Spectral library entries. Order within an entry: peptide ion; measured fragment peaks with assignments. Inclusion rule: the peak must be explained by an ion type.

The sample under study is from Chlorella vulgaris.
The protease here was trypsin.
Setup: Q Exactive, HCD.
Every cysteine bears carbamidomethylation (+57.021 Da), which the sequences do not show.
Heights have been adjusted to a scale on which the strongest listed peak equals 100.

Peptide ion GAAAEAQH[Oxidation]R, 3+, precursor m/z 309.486
101.072 100 a(2)
102.056 32 Imm-E
112.088 13 Imm-R-NH3
129.066 52 b(2)
158.093 15 y(1)-NH3
175.120 60 y(1)
200.104 30 b(3)
319.656 13 y(5)-H2O++
328.174 11 y(2)
439.207 16 y(3)-NH3
456.232 30 y(3)
527.270 44 y(4)
638.304 16 y(5)-H2O
656.312 28 y(5)
Match confidence: high